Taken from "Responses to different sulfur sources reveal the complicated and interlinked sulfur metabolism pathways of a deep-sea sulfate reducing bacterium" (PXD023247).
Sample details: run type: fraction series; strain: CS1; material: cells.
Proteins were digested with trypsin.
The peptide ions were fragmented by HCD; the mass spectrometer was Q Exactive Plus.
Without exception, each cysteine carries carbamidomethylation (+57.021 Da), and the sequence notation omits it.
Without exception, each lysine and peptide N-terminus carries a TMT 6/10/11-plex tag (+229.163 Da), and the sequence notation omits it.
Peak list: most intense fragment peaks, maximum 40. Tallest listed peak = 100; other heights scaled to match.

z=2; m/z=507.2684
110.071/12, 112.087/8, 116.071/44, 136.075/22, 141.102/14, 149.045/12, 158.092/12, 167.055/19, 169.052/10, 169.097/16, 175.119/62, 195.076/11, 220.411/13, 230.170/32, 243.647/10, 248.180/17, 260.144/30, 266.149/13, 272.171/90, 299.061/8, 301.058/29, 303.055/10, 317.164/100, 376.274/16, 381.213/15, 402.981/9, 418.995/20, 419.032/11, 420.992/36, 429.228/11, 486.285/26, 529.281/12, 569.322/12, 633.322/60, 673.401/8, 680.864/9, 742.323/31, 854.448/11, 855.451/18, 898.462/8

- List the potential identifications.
  QQM[Oxidation]PPAP
P(correct): 95%
Other contenders: none

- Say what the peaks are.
  633.322 b3
116.071 y1
230.170 cleaved tag
486.285 b2
169.097 y2-H2O
381.213 y4
266.149 y3-H2O
569.322 b3-CH4SO
898.462 b6